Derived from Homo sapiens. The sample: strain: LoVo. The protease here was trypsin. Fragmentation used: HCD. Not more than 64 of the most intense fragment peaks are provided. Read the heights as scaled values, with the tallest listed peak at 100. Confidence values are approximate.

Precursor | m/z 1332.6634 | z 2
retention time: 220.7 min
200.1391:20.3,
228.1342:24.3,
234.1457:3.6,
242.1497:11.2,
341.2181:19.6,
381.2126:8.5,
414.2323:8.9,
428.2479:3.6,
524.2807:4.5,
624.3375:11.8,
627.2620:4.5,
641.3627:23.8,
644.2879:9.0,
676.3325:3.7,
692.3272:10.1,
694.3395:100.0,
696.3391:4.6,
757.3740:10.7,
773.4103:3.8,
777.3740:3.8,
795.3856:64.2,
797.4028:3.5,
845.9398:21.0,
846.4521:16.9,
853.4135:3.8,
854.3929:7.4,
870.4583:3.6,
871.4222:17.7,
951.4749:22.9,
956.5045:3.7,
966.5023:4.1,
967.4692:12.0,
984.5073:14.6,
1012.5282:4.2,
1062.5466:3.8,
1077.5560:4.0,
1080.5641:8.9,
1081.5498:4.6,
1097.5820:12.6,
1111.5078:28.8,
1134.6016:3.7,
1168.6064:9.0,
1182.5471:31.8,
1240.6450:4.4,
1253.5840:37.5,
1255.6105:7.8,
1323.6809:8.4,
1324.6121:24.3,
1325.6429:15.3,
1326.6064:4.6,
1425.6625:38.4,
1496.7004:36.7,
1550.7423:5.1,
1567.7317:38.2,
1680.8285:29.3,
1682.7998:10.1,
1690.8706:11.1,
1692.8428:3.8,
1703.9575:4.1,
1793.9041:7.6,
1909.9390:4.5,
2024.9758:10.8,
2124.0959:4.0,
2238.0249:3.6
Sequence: NILSNVDDILAATAAAC[+57.0215]GVTPTDFSK (confidence 0.99)
PTMs: carbamidomethylation on C17
Monoisotopic mass: 2663.3112 Da
Protein's organism: Homo sapiens
Precursor neutral mass: 2663.312 Da
What each peak is:
200.1391:20.3 [a2],
228.1342:24.3 [b2],
234.1457:3.6 [y2],
242.1497:11.2 [unassigned],
341.2181:19.6 [b3],
381.2126:8.5 [y3],
414.2323:8.9 [int. LSNV],
428.2479:3.6 [b4],
524.2807:4.5 [b5-H2O],
624.3375:11.8 [b6-NH3],
627.2620:4.5 [unassigned],
641.3627:23.8 [b6],
644.2879:9.0 [unassigned],
676.3325:3.7 [y6-H2O],
692.3272:10.1 [unassigned],
694.3395:100.0 [y6],
696.3391:4.6 [unassigned],
757.3740:10.7 [unassigned],
773.4103:3.8 [unassigned],
777.3740:3.8 [y7-H2O],
795.3856:64.2 [y7],
797.4028:3.5 [unassigned],
845.9398:21.0 [unassigned],
846.4521:16.9 [unassigned],
853.4135:3.8 [b8-H2O],
854.3929:7.4 [b8-NH3],
870.4583:3.6 [unassigned],
871.4222:17.7 [b8],
951.4749:22.9 [y9],
956.5045:3.7 [a9],
966.5023:4.1 [unassigned],
967.4692:12.0 [b9-NH3],
984.5073:14.6 [b9],
1012.5282:4.2 [unassigned],
1062.5466:3.8 [unassigned],
1077.5560:4.0 [unassigned],
1080.5641:8.9 [b10-NH3],
1081.5498:4.6 [unassigned],
1097.5820:12.6 [b10],
1111.5078:28.8 [y10],
1134.6016:3.7 [unassigned],
1168.6064:9.0 [b11],
1182.5471:31.8 [y11],
1240.6450:4.4 [unassigned],
1253.5840:37.5 [y12],
1255.6105:7.8 [unassigned],
1323.6809:8.4 [unassigned],
1324.6121:24.3 [y13],
1325.6429:15.3 [unassigned],
1326.6064:4.6 [unassigned],
1425.6625:38.4 [y14],
1496.7004:36.7 [y15],
1550.7423:5.1 [unassigned],
1567.7317:38.2 [y16],
1680.8285:29.3 [y17],
1682.7998:10.1 [unassigned],
1690.8706:11.1 [unassigned],
1692.8428:3.8 [unassigned],
1703.9575:4.1 [unassigned],
1793.9041:7.6 [y18],
1909.9390:4.5 [unassigned],
2024.9758:10.8 [unassigned],
2124.0959:4.0 [unassigned],
2238.0249:3.6 [unassigned]